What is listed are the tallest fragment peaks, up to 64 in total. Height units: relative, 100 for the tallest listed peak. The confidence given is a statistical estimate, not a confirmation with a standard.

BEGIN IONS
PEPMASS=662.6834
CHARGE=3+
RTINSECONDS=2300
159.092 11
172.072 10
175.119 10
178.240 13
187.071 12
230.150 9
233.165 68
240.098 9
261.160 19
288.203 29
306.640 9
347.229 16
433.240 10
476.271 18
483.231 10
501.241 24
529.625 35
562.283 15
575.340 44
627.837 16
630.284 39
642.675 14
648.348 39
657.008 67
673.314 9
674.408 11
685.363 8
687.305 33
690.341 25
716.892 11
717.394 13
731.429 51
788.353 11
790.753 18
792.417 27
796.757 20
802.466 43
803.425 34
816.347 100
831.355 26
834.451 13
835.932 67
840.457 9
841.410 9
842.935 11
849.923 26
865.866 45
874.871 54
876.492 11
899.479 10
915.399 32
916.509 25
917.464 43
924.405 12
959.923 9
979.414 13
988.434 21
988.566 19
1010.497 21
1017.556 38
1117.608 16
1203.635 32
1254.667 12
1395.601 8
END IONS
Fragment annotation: no ion series assigned
Top hit: no confident match
Neutral mass: 1985.028 Da

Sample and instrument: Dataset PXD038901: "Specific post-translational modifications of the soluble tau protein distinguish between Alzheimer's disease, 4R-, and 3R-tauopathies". Sample: Homo sapiens. Experimental condition: material: post mortem brain cortex. Cleaved with trypsin. Note that the data were acquired on Orbitrap Fusion Lumos with HCD fragmentation.